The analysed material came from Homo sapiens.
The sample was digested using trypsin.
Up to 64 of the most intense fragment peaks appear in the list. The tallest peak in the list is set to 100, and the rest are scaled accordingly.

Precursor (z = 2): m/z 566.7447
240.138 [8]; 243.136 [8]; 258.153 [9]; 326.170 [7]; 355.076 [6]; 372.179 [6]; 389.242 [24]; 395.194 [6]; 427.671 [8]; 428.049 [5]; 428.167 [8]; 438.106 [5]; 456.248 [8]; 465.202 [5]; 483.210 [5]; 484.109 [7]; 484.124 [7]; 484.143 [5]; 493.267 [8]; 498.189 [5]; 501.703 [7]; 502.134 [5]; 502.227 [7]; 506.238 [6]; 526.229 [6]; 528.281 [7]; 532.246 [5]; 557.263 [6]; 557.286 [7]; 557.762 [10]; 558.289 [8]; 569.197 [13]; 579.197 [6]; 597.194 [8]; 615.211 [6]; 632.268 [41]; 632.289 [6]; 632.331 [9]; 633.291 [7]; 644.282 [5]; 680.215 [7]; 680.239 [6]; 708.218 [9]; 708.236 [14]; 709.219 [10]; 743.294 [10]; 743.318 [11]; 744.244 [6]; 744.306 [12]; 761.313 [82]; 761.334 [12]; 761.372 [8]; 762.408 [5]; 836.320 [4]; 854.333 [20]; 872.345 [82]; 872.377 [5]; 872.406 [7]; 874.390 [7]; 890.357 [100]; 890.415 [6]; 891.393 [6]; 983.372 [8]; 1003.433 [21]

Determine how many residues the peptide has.
8 amino acid residues.

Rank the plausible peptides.
ELEEY(ph)LEK
Reliability: 99%
Could also be: -

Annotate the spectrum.
243.136 b2 | 372.179 b3 | 389.242 y3 | 483.210 b4-H2O | 502.227 y7 2+ | 615.211 int. LEEY(ph) | 632.268 y4 | 743.294 y5-H2O | 744.244 b5 | 761.313 y5 | 872.345 y6-H2O | 890.357 y6 | 1003.433 y7

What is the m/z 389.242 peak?
mz=389.242; ion=y3; description=the last 3 residues (LEK), charge 1+